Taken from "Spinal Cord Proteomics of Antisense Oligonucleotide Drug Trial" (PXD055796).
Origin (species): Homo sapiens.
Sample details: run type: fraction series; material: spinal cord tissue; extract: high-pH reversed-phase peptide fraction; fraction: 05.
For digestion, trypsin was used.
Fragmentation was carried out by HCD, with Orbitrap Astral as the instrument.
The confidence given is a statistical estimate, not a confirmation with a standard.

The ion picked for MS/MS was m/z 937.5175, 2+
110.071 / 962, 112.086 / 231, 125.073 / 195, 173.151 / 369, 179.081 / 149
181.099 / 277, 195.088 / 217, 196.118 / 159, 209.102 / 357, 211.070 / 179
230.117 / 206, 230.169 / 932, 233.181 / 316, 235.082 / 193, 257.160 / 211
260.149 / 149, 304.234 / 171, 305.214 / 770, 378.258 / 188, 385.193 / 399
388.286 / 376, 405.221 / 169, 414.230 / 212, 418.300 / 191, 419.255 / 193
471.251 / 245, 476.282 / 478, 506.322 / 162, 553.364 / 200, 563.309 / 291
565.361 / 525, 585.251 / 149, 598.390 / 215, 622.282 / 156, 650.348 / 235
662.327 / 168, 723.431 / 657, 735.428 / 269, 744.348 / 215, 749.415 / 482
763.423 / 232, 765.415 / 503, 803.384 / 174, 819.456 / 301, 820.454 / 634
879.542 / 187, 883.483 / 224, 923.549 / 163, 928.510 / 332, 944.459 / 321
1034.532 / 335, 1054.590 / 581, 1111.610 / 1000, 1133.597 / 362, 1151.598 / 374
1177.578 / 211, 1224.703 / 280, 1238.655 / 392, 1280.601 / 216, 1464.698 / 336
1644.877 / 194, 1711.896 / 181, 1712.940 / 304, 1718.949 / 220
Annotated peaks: cleaved tag (305.214), b2 (476.282), b3 (563.309), y2 (565.361), b4 (650.348), y4 (723.431), a5 (735.428), b5 (763.423), b6 (820.454), y6 (923.549), precursor-H2O^2 (928.510), b8-H2O (1034.532), y7 (1054.590), y8 (1111.610), b9-H2O (1133.597), b9 (1151.598), y9 (1224.703), b10 (1238.655)
Interpretation: (+304.21)-GNSSLGMTVSANK(+304.21)
Match confidence: 99%
Chemical formula: C66[13C]14H138N18[15N]4O26S | Calculated mass: 1873.0224 Da | Matched intensity: 39% | Backbone bonds with an ion: 9 of 12 | Protein: Multiple PDZ domain protein (MPDZ, O75970) | Residues the ladder does not order: G1-N2, T8-V9, N12-K13